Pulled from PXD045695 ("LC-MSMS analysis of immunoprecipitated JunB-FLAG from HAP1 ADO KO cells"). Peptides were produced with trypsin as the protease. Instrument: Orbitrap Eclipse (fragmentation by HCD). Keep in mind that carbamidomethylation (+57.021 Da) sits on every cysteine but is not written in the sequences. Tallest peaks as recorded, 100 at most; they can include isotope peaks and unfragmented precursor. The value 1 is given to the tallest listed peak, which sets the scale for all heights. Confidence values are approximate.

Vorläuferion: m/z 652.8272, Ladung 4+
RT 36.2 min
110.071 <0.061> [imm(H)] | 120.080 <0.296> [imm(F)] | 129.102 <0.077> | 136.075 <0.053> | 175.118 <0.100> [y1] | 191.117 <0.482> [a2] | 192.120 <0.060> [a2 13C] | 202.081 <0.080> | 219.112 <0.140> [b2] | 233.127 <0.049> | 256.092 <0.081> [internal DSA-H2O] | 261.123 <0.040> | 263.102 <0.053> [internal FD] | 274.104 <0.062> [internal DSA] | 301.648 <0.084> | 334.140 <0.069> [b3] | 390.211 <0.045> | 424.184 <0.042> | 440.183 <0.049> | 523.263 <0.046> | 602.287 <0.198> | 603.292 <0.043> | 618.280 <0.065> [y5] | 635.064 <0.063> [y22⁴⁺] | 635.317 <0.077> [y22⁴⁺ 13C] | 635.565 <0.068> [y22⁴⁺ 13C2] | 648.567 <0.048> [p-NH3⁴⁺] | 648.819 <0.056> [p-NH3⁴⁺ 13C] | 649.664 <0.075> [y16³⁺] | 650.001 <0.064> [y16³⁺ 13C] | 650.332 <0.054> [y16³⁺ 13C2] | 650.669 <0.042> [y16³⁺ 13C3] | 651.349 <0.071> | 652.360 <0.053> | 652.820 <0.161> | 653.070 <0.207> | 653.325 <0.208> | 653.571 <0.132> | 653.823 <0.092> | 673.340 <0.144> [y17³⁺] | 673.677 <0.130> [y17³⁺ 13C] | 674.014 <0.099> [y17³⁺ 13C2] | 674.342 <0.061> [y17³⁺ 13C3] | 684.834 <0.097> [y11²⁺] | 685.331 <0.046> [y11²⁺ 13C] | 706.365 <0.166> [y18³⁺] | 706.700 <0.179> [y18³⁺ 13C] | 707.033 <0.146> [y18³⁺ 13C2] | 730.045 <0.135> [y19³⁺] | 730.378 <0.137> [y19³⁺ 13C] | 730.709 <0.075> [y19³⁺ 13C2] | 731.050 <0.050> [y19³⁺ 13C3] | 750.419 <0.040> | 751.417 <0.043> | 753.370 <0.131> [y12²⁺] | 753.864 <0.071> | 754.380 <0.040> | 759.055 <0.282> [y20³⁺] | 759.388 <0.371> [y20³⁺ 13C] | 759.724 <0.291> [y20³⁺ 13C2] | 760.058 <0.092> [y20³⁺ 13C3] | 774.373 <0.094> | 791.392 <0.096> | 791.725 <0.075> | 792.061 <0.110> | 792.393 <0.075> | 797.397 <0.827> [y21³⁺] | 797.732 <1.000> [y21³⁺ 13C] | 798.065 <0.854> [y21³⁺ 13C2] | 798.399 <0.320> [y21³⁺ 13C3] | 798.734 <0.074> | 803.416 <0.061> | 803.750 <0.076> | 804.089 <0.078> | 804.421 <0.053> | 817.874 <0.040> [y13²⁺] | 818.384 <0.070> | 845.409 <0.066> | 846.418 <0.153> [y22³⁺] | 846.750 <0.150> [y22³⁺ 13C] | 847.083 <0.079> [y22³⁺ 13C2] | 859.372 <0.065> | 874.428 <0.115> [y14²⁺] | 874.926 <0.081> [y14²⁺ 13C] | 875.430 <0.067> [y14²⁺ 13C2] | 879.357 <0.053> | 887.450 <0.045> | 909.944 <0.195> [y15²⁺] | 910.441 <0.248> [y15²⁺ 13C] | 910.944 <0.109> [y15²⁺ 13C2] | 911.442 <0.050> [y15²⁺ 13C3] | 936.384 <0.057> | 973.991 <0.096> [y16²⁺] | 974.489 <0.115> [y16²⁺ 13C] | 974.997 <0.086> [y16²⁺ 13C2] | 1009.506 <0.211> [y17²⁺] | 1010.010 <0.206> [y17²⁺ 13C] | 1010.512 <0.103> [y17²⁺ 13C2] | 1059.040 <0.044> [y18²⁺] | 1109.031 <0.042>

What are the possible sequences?
AFDSAVAKALEHHRSEIQAEQDR
Estimated confidence: 99%
Could also be: none